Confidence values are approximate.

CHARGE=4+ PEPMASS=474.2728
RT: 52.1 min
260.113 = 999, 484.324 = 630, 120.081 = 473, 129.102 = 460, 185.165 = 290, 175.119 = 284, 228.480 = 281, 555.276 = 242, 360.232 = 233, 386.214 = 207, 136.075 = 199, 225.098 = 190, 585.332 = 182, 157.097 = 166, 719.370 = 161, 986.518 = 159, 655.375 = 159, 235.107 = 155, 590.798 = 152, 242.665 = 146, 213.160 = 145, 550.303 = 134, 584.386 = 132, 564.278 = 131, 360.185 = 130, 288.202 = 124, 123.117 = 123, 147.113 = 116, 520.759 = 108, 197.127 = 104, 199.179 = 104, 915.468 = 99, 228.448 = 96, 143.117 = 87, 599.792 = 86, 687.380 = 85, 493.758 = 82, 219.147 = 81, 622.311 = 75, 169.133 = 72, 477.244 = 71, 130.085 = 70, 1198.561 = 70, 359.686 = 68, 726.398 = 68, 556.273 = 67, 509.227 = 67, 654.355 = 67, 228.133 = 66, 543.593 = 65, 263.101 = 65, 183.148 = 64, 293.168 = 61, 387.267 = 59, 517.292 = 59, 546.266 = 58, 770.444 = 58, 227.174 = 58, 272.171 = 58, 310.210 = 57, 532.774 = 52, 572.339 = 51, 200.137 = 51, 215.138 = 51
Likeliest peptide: SHFTRPAGVSSAVIPVLR (prob. 0.99)
Mods: none | Formula: C85H140N26O23 | Monoisotopic mass: 1893.0585 Da | Precursor error: +1.9 ppm | Explained intensity: 30% | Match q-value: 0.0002
Fragment ions:
175.12 → y1
288.20 → y2
387.27 → y3
484.32 → y4
242.67 → y4++
225.10 → b2
477.24 → b9++
520.76 → b10++
564.28 → b11++
599.79 → b12++
555.28 → b11-H2O++
590.80 → b12-H2O++
228.13 → int. AGV
310.21 → int. VIP
120.08 → imm. F

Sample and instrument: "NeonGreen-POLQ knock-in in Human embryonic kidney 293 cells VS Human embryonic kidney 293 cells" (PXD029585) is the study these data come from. Sample origin: Homo sapiens. Recorded for this sample: strain: HEK-293T; material: nuclear extract; extract: mNeonGreen-Trap immunoprecipitation. Proteolytic enzyme: trypsin. The spectra come from Orbitrap Exploris 480, and fragmentation was by HCD.